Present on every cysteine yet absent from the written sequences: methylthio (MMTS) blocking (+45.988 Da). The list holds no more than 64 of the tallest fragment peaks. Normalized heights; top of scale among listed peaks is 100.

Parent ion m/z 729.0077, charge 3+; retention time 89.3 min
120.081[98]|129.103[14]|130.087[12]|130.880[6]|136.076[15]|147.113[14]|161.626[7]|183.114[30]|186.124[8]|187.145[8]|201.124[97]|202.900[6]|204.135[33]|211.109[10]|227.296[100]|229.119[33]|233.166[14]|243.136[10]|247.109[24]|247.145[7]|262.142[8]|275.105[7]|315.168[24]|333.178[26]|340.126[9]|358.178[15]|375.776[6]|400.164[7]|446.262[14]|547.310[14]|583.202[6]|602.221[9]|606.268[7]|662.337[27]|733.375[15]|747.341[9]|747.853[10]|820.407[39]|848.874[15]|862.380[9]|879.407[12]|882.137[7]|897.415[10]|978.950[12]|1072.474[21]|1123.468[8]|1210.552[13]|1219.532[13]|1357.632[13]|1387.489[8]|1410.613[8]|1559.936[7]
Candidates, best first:
  EVFLSDHFDFQSADTIEGK (confident, 99%)
Elemental formula: C98H141N23O34
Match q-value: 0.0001
Residues the ladder does not order: E1-V2, F3-L4, S5-D6, D9-Q11
Fragment annotation: 120.081: Imm-F, 201.124: a2+, 820.407: y8+, 229.119: b2+, 204.135: y2+, 662.337: y6+, 333.178: y3+, 315.168: y3-H2O+, 1072.474: b9-H2O+, 358.178: b3-H2O+, 848.874: y15++, 733.375: y7+, 147.113: y1+, 129.103: y1-H2O+, 446.262: y4+, 547.310: y5+, 1210.552: y11+, 1357.632: y12+, 130.087: y1-NH3+, 978.950: y17++, 243.136: internal IE, 747.853: y13++, 211.109: b2-H2O+, 340.126: internal SDH, 186.124: y2-H2O+, 400.164: internal DHF, 247.145: internal VF

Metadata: The biological source of the sample is Arabidopsis thaliana. Cleaved with trypsin. Acquisition: HCD on Orbitrap Exploris 480.